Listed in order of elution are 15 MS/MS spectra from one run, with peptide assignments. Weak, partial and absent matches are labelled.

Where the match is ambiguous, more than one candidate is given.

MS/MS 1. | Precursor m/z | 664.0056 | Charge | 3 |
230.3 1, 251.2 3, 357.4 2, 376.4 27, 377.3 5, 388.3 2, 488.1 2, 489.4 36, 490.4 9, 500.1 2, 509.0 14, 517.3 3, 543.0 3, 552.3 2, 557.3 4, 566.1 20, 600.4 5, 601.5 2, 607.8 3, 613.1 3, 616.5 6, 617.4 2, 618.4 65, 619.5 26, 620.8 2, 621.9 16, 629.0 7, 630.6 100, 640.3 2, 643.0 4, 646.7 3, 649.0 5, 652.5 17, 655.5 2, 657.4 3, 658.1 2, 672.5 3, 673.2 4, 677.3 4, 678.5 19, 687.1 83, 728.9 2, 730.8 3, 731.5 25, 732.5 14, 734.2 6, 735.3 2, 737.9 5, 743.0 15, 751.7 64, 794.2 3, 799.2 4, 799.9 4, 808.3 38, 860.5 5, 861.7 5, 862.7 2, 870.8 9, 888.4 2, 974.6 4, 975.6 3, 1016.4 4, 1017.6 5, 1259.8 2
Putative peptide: LHHEC[+57.0215]GPGQNEIELK[+229.1629] (prob. 0.99)
Mass error: +0.4 ppm
Bonds covered: 12 of 14
Measured neutral mass: 1988.995 Da
What each peak is:
- 251.2: b2
- 376.4: y1
- 377.3: y1 13C
- 388.3: b3
- 489.4: y2
- 490.4: y2 13C
- 509.0: b9²⁺
- 517.3: b4
- 566.1: b10²⁺
- 600.4: y3-H2O
- 601.5: y3-H2O 13C
- 618.4: y3
- 619.5: y3 13C
- 629.0: y9²⁺
- 630.6: b11²⁺
- 657.4: y10²⁺
- 677.3: b5
- 687.1: b12²⁺
- 731.5: y4
- 732.5: y4 13C
- 734.2: b6
- 735.3: b6 13C
- 751.7: b13²⁺
- 808.3: b14²⁺
- 860.5: y5
- 870.8: y13²⁺
- 888.4: b8
- 974.6: y6
- 1016.4: b9

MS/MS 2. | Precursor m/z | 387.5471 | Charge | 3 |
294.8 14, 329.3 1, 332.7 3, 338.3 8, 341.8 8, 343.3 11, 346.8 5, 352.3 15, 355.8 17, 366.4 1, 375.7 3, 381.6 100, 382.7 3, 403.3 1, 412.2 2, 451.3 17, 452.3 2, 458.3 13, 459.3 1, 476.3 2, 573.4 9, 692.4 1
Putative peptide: [+229.1629]-LDN[+0.9840]HLYR (prob. 0.98)
Mass error: +0.5 ppm
Bonds covered: 5 of 6
Measured neutral mass: 1159.619 Da
What each peak is:
- 294.8: y4²⁺
- 338.3: y2
- 343.3: b1
- 346.8: b4-H2O²⁺
- 352.3: y5²⁺
- 355.8: b4²⁺
- 381.6: p-H2O³⁺
- 451.3: y3
- 452.3: y3 13C
- 458.3: b2
- 459.3: b2 13C
- 573.4: b3

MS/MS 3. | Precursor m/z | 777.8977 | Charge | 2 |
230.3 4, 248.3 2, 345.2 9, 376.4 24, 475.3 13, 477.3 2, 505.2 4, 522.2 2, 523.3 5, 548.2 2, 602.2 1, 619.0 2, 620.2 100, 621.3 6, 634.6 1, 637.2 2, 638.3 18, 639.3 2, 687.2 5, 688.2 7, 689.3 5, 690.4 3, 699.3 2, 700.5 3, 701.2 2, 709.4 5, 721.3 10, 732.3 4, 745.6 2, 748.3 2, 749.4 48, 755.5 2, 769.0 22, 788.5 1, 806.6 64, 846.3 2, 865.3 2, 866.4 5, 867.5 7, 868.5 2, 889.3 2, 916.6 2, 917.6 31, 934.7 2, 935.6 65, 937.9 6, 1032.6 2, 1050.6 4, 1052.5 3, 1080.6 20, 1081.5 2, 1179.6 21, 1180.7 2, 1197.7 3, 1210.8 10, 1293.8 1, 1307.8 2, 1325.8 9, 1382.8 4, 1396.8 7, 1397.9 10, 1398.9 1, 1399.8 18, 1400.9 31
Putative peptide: [+229.1629]-N[+0.9840]C[+57.0215]DEPAYVK[+229.1629] (prob. 0.99)
Mass error: +0.5 ppm
Bonds covered: 8 of 8
Measured neutral mass: 1553.781 Da
What each peak is:
- 345.2: b1
- 376.4: y1
- 475.3: y2
- 477.3: a2
- 505.2: b2
- 620.2: b3
- 621.3: b3 13C
- 638.3: y3
- 639.3: y3 13C
- 709.4: y4
- 721.3: a4
- 732.3: b4-NH3
- 749.4: b4
- 769.0: p-H2O²⁺
- 806.6: y5
- 846.3: b5
- 917.6: b6
- 935.6: y6
- 1032.6: y7-H2O
- 1050.6: y7
- 1052.5: a7
- 1080.6: b7
- 1081.5: b7 13C
- 1179.6: b8
- 1180.7: b8 13C
- 1210.8: y8

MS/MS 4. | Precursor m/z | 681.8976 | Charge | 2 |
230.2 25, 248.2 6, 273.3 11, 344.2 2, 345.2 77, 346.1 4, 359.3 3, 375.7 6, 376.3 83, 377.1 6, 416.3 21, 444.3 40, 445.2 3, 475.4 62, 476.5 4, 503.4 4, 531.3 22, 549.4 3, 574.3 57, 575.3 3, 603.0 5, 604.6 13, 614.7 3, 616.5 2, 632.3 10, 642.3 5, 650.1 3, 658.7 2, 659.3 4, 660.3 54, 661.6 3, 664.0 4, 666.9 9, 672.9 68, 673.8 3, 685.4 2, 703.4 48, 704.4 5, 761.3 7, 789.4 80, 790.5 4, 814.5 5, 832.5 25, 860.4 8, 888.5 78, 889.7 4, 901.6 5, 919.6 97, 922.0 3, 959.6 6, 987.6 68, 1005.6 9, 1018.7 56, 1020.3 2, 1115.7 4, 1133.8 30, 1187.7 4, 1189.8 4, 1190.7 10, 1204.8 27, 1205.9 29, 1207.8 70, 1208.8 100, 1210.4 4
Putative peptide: [+229.1629]-DVSEQ[+0.9840]VVK[+229.1629] (prob. 0.99)
Mass error: -0.1 ppm
Bonds covered: 7 of 7
Measured neutral mass: 1361.781 Da
What each peak is:
- 345.2: b1
- 359.3: y1-NH3
- 376.3: y1
- 416.3: a2
- 444.3: b2
- 445.2: b2 13C
- 475.4: y2
- 476.5: y2 13C
- 503.4: a3
- 531.3: b3
- 574.3: y3
- 575.3: y3 13C
- 632.3: a4
- 642.3: b4-H2O
- 660.3: b4
- 672.9: p-H2O²⁺
- 703.4: y4
- 704.4: y4 13C
- 789.4: b5
- 790.5: b5 13C
- 814.5: y5-H2O
- 832.5: y5
- 888.5: b6
- 901.6: y6-H2O
- 919.6: y6
- 959.6: a7
- 987.6: b7
- 1018.7: y7

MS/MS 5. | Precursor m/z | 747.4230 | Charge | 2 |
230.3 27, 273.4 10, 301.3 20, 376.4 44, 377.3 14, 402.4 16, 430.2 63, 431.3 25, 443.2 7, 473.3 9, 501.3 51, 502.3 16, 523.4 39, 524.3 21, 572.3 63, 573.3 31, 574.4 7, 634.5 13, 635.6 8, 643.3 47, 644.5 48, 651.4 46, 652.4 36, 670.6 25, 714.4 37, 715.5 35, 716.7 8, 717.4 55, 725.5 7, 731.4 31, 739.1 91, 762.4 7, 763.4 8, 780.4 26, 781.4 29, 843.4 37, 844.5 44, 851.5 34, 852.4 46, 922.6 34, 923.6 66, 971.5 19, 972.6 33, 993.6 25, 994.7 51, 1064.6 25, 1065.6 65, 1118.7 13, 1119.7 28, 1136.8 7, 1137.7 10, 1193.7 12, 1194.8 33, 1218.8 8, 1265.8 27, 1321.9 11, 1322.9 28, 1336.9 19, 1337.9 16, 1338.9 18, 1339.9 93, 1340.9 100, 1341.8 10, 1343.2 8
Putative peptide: [+229.1629]-AQ[+0.9840]AAAAEQFK[+229.1629] (prob. 0.99)
Mass error: +1.5 ppm
Bonds covered: 9 of 9
Measured neutral mass: 1492.831 Da
What each peak is:
- 301.3: b1
- 376.4: y1
- 377.3: y1 13C
- 402.4: a2
- 430.2: b2
- 431.3: b2 13C
- 473.3: a3
- 501.3: b3
- 502.3: b3 13C
- 523.4: y2
- 572.3: b4
- 573.3: b4 13C
- 634.5: y3-NH3
- 643.3: b5
- 651.4: y3
- 714.4: b6
- 762.4: y4-H2O
- 763.4: y4-NH3
- 780.4: y4
- 843.4: b7
- 851.5: y5
- 922.6: y6
- 971.5: b8
- 993.6: y7
- 1064.6: y8
- 1118.7: b9
- 1193.7: y9

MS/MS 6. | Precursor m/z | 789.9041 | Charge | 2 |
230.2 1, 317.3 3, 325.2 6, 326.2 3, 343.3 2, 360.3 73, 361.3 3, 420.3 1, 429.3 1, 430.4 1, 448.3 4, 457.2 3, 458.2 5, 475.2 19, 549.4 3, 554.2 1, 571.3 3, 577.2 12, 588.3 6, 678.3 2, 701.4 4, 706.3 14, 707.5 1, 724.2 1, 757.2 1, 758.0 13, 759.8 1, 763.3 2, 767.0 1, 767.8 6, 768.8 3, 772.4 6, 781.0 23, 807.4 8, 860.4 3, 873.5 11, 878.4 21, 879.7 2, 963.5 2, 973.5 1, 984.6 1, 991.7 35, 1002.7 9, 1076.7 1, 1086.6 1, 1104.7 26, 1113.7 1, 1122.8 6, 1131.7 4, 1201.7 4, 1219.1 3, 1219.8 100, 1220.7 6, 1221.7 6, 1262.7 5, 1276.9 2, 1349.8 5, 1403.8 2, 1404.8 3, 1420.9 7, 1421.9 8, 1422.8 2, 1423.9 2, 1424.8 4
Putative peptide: [+229.1629]-SMEETAILN[+0.9840]GQR (prob. 0.98)
Mass error: +0.9 ppm
Bonds covered: 10 of 11
Measured neutral mass: 1577.794 Da
What each peak is:
- 317.3: b1
- 360.3: y3
- 361.3: y3 13C
- 448.3: b2
- 457.2: y4-H2O
- 458.2: y4-NH3
- 475.2: y4
- 549.4: a3
- 571.3: y5-NH3
- 577.2: b3
- 588.3: y5
- 678.3: a4
- 701.4: y6
- 706.3: b4
- 707.5: b4 13C
- 772.4: y7
- 781.0: p-H2O²⁺
- 807.4: b5
- 860.4: b6-H2O
- 873.5: y8
- 878.4: b6
- 991.7: b7
- 1002.7: y9
- 1104.7: b8
- 1131.7: y10
- 1201.7: b9-H2O
- 1219.8: b9
- 1220.7: b9 13C
- 1262.7: y11
- 1404.8: b11

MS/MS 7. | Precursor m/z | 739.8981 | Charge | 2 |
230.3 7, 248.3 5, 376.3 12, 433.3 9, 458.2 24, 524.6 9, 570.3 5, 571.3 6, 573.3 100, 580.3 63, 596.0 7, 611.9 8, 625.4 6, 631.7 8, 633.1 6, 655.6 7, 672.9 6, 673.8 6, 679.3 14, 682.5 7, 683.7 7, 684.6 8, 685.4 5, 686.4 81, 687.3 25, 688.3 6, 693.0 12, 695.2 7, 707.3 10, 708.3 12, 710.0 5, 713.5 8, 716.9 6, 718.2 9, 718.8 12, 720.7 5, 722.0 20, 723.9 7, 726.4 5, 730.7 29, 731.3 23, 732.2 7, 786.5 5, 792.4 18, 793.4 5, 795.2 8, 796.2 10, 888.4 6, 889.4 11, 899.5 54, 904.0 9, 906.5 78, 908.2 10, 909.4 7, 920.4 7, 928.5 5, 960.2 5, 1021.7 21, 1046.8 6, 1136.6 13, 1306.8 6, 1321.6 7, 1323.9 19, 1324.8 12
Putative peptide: [+229.1629]-LN[+0.9840]DNPDFGK[+229.1629] (prob. 0.99)
Mass error: -0.1 ppm
Bonds covered: 7 of 8
Measured neutral mass: 1477.782 Da
What each peak is:
- 376.3: y1
- 433.3: y2
- 458.2: b2
- 573.3: b3
- 580.3: y3
- 730.7: p-H2O²⁺
- 792.4: y5
- 793.4: y5 13C
- 889.4: y6-NH3
- 899.5: b6
- 906.5: y6
- 1021.7: y7
- 1136.6: y8

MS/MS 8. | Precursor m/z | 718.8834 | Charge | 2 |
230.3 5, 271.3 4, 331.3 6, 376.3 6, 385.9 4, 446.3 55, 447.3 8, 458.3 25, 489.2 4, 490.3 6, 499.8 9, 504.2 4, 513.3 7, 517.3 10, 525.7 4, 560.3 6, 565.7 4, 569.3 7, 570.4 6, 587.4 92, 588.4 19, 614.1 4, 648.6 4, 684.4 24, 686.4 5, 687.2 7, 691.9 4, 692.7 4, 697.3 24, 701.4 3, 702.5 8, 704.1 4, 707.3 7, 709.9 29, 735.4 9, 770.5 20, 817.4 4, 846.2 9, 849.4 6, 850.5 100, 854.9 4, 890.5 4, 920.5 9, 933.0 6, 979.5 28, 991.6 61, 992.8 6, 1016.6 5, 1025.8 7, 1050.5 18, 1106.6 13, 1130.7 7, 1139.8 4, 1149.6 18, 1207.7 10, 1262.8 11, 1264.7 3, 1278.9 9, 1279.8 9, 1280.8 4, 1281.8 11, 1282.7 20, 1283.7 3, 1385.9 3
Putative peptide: [+229.1629]-TDAAFN[+0.9840]EAVLR (prob. 0.99)
Mass error: +0.9 ppm
Bonds covered: 10 of 10
Measured neutral mass: 1435.752 Da
What each peak is:
- 271.3: y2-NH3
- 331.3: b1
- 446.3: b2
- 447.3: b2 13C
- 458.3: y4
- 517.3: b3
- 560.3: a4
- 587.4: y5
- 588.4: b4
- 684.4: y6-H2O
- 702.5: y6
- 709.9: p-H2O²⁺
- 735.4: b5
- 849.4: y7
- 850.5: b6
- 920.5: y8
- 979.5: b7
- 991.6: y9
- 1050.5: b8
- 1106.6: y10
- 1149.6: b9
- 1262.8: b10

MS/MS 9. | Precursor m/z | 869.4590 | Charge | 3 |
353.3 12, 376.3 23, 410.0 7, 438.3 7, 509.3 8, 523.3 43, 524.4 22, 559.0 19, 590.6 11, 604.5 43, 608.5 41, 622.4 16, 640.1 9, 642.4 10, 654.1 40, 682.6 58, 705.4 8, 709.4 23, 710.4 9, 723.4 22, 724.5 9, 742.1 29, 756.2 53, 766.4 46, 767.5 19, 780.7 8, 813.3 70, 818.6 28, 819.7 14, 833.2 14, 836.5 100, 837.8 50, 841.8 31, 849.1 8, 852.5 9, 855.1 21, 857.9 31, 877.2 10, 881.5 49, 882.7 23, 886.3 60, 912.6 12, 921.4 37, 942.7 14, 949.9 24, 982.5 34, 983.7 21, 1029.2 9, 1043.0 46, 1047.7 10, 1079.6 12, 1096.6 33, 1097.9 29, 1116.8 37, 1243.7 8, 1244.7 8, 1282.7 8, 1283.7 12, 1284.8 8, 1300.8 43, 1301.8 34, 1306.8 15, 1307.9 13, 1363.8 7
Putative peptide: [+229.1629]-AHALTLPNC[+57.0215]VGFNTN[+0.9840]GWFK[+229.1629] (prob. 0.98)
Mass error: +1.3 ppm
Bonds covered: 16 of 18
Measured neutral mass: 2605.355 Da
What each peak is:
- 376.3: y1
- 410.0: b6-H2O²⁺
- 438.3: b2
- 509.3: b3
- 523.3: y2
- 604.5: b9²⁺
- 622.4: b4
- 654.1: b10²⁺
- 682.6: b11²⁺
- 705.4: b5-H2O
- 709.4: y3
- 710.4: y3 13C
- 723.4: b5
- 724.5: b5 13C
- 756.2: b12²⁺
- 766.4: y4
- 767.5: y4 13C
- 780.7: y11²⁺
- 813.3: b13²⁺
- 818.6: b6-H2O
- 819.7: b6-H2O 13C
- 836.5: b6
- 881.5: y5
- 882.7: y5 13C
- 886.3: y13²⁺
- 921.4: b15²⁺
- 942.7: y14²⁺
- 949.9: b16²⁺
- 982.5: y6
- 983.7: y6 13C
- 1043.0: b17²⁺
- 1047.7: b8
- 1079.6: y7-NH3
- 1096.6: y7
- 1243.7: y8
- 1282.7: y9-H2O
- 1300.8: y9
- 1301.8: y9 13C
- 1306.8: b10
- 1307.9: b10 13C
- 1363.8: b11

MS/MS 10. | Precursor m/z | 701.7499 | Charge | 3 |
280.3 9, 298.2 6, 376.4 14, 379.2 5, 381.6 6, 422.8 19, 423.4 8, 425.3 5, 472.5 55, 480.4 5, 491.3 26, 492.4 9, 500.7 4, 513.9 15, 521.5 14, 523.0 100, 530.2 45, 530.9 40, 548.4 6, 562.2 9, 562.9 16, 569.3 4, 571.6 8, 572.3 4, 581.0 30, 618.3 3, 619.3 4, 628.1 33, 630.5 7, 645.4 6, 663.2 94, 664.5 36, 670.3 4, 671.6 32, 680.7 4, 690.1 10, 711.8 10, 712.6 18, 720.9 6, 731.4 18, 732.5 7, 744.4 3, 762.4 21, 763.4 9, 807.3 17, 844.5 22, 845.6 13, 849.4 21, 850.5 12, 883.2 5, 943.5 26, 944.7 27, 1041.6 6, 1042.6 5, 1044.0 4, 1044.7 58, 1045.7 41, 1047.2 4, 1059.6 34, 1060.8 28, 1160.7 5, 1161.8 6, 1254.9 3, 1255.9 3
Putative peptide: [+229.1629]-VSTTLIVTPISVN[+0.9840]GDK[+229.1629] (prob. 0.99)
Mass error: +1.8 ppm
Bonds covered: 12 of 15
Measured neutral mass: 2102.228 Da
What each peak is:
- 376.4: y1
- 381.6: y5²⁺
- 422.8: b6²⁺
- 425.3: y6²⁺
- 472.5: b7²⁺
- 491.3: y2
- 492.4: y2 13C
- 513.9: b8-H2O²⁺
- 521.5: y8-H2O²⁺
- 523.0: b8²⁺
- 530.2: y8²⁺
- 548.4: y3
- 571.6: b9²⁺
- 581.0: y9²⁺
- 618.3: b4
- 628.1: b10²⁺
- 630.5: y10²⁺
- 645.4: y4-H2O
- 663.2: y4
- 671.6: b11²⁺
- 720.9: b12²⁺
- 731.4: b5
- 732.5: b5 13C
- 744.4: y5-H2O
- 762.4: y5
- 763.4: y5 13C
- 807.3: b14²⁺
- 844.5: b6 or y14²⁺
- 849.4: y6
- 850.5: y6 13C
- 943.5: b7
- 1041.6: y8-H2O
- 1042.6: y8-H2O 13C
- 1044.7: b8
- 1045.7: b8 13C
- 1059.6: y8
- 1060.8: y8 13C
- 1160.7: y9
- 1254.9: b10

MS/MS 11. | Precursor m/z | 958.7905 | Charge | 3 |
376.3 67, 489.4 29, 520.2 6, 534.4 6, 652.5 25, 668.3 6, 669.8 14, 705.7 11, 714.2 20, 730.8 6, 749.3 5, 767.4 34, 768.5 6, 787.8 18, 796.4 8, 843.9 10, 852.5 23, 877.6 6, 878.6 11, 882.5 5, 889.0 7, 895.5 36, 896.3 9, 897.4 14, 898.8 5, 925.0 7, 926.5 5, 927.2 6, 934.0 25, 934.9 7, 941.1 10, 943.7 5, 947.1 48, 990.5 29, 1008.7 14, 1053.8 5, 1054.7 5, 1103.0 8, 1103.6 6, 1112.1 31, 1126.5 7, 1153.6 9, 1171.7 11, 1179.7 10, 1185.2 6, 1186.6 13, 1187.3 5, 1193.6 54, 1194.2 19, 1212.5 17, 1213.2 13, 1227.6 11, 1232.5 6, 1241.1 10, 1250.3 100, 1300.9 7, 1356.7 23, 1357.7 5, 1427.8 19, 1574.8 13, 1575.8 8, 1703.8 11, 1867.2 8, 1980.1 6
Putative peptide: [+229.1629]-DYC[+57.0215]TQDNTEAFEYLQN[+0.9840]YIK[+229.1629] (prob. 0.95)
Mass error: +0.9 ppm
Bonds covered: 15 of 18
Measured neutral mass: 2873.350 Da
What each peak is:
- 376.3: y1
- 489.4: y2
- 652.5: y3
- 668.3: b3
- 669.8: b9-H2O²⁺
- 705.7: b10-H2O²⁺
- 714.2: b10²⁺
- 767.4: y4
- 768.5: y4 13C
- 787.8: b11²⁺
- 852.5: b12²⁺
- 877.6: y5-H2O
- 878.6: y5-NH3
- 895.5: y5
- 896.3: y5 13C
- 897.4: b5
- 925.0: b13-H2O²⁺
- 934.0: b13²⁺
- 990.5: b14²⁺
- 1008.7: y6
- 1053.8: y15²⁺
- 1054.7: b15²⁺
- 1103.0: b16-H2O²⁺
- 1112.1: b16²⁺
- 1126.5: b7
- 1153.6: y7-H2O
- 1171.7: y7
- 1193.6: b17²⁺
- 1227.6: b8
- 1241.1: b18-H2O²⁺
- 1250.3: b18²⁺
- 1300.9: y8
- 1356.7: b9
- 1357.7: b9 13C
- 1427.8: b10
- 1574.8: b11
- 1575.8: b11 13C
- 1703.8: b12
- 1980.1: b14

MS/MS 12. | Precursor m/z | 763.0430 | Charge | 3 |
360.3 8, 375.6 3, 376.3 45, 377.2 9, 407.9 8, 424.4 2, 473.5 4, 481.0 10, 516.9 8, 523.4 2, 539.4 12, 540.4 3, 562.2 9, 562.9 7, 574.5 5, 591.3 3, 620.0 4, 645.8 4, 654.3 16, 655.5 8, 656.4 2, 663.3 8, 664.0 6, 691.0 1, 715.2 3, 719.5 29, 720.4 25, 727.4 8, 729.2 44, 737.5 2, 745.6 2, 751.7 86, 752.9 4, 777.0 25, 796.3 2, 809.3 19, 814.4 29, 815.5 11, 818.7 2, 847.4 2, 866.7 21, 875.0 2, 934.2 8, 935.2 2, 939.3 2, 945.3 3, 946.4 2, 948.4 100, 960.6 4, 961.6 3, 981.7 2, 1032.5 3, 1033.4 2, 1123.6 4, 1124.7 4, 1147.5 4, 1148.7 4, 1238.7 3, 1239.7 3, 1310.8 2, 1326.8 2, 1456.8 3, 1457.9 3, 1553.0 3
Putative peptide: [+229.1629]-DFVQQLYDSM[+15.9949]C[+57.0215]DYK[+229.1629] isolated at M+1 (prob. 0.90)
Bonds covered: 11 of 13
Measured neutral mass: 2286.107 Da (M+1 peak)
What each peak is:
- 376.3: y1
- 377.2: y1 13C
- 407.9: y4²⁺
- 481.0: b6²⁺
- 539.4: y2
- 540.4: y2 13C
- 562.2: b7²⁺
- 591.3: b3
- 620.0: b8²⁺
- 654.3: y3
- 655.5: y3 13C
- 663.3: b9²⁺
- 719.5: b4
- 814.4: y4
- 815.5: y4 13C
- 847.4: b5
- 960.6: b6
- 1123.6: b7
- 1238.7: b8

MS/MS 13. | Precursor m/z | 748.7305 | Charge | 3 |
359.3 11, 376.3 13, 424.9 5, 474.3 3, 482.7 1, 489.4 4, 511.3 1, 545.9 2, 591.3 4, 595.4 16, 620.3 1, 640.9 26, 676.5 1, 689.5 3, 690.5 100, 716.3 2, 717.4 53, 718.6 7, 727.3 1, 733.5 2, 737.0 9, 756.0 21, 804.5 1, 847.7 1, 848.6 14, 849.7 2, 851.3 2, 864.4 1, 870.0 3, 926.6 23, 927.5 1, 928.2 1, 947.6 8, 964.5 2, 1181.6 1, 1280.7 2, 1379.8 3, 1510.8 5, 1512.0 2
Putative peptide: [+229.1629]-C[+57.0215]GADAFLGC[+57.0215]VVM[+15.9949]PMIK[+229.1629] isolated at M+1 (prob. 0.55); alternatively [+229.1629]-C[+57.0215]GADAFLGC[+57.0215]VVMPM[+15.9949]IK[+229.1629] isolated at M+1 (prob. 0.35)
The fragments leave the site open.
Measured neutral mass: 2243.170 Da (M+1 peak)
What each peak is under the best match:
- 359.3: y1-NH3 or y4²⁺
- 376.3: y1
- 489.4: y2
- 591.3: b9²⁺
- 690.5: b11²⁺
- 717.4: y4
- 718.6: y4 13C
- 964.5: b7
- 1181.6: b9
- 1280.7: b10
- 1379.8: b11

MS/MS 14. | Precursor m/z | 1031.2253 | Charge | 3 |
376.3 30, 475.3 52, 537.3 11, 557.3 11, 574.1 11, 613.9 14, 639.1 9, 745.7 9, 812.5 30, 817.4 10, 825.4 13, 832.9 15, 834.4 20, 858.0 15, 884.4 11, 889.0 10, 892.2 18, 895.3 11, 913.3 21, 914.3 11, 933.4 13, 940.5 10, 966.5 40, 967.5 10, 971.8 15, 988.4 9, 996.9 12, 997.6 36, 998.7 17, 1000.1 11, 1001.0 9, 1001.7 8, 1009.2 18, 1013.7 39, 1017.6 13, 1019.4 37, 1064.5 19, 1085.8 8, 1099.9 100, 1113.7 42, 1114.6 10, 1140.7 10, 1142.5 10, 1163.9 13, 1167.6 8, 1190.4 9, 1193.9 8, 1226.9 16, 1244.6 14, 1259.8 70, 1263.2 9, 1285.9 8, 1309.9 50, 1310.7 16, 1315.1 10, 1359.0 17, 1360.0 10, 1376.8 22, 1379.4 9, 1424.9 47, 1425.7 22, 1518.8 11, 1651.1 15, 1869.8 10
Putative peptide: [+229.1629]-VGLDVVTGEPIDPQ[+0.9840]SGAIFDNYVVK[+229.1629] (prob. 0.65)
Measured neutral mass: 3090.654 Da
What each peak is:
- 376.3: y1
- 475.3: y2
- 557.3: y7²⁺ or y3-NH3
- 613.9: y8²⁺
- 812.5: b6
- 889.0: b16-H2O²⁺
- 892.2: y14²⁺
- 933.4: b17²⁺
- 966.5: y6
- 967.5: y6 13C
- 996.9: y16²⁺
- 1099.9: b9
- 1113.7: y7
- 1114.6: y7 13C
- 1140.7: y19²⁺
- 1190.4: y20²⁺
- 1226.9: y8
- 1259.8: b22²⁺
- 1309.9: b11
- 1359.0: b24²⁺
- 1424.9: b12
- 1651.1: b14

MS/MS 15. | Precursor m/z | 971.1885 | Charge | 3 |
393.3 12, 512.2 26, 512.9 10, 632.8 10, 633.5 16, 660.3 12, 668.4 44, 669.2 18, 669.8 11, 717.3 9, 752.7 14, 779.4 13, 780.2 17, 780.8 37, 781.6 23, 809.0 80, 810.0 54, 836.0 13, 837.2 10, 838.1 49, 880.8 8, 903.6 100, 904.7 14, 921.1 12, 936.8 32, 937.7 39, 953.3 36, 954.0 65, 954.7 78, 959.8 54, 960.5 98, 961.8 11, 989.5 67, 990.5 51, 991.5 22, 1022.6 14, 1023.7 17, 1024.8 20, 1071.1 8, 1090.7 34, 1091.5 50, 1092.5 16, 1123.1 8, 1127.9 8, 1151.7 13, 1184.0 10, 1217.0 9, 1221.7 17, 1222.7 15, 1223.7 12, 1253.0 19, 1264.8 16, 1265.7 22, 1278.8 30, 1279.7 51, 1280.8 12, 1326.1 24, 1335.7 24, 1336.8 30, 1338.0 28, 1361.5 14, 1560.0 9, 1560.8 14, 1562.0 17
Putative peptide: [+229.1629]-SYTVVSIGDIAPALGM[+15.9949]TPDEALAFAR isolated at M+1 (prob. 0.80)
Measured neutral mass: 2910.544 Da (M+1 peak)
What each peak is:
- 393.3: y3
- 752.7: b13²⁺
- 779.4: b5
- 809.0: b14²⁺
- 880.8: y17²⁺
- 961.8: b17²⁺
- 989.5: y9
- 990.5: y9 13C
- 1090.7: y10
- 1123.1: b20-H2O²⁺
- 1151.7: b9
- 1264.8: b10
- 1335.7: b11

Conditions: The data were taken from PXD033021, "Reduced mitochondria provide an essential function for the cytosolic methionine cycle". The sample derives from Paratrimastix pyriformis. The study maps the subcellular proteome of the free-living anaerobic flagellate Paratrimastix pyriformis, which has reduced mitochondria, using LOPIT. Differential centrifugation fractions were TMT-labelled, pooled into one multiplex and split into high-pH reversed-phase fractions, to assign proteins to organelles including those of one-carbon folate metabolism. Recorded for this sample: material: cells; tmt channels: differential centrifugation subcellular fractions (LOPIT). Enzyme: trypsin. Instrument: Orbitrap Fusion (fragmentation by CID). MS2 resolution: low (0.5 m/z tolerance).